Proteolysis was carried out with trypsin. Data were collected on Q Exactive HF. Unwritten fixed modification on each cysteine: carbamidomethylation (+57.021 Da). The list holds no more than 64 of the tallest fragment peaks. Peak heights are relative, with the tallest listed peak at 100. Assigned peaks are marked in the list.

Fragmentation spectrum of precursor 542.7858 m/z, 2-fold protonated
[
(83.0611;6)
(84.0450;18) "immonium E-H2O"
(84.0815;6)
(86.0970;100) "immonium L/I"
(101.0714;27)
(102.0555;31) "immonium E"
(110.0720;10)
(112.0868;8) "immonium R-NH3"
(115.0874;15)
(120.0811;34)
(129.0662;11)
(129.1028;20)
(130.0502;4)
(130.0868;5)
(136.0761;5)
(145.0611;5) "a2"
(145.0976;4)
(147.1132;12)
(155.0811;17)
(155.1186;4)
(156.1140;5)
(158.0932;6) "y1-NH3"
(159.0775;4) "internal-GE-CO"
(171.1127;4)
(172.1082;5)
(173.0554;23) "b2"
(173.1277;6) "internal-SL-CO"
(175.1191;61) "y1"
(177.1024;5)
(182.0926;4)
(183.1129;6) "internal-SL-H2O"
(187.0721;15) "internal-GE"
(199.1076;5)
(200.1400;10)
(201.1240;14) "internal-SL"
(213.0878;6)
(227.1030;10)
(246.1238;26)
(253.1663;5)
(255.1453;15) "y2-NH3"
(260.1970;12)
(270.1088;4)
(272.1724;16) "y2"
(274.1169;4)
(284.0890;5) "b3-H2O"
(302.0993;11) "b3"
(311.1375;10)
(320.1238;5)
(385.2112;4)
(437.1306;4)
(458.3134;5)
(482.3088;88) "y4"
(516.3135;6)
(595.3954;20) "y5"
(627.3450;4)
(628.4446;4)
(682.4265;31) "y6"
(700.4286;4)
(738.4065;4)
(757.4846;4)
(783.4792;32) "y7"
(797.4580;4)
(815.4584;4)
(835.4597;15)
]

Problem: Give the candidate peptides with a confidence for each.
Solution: DGETSLPLPR
Reliability: 0.99
Other possibilities: none close
Likely co-fragmented peptide: LRDLEGLLR/2 at m/z 542.83, with y4 458.3134, b5 627.3450, b7 797.4580, y7 815.4584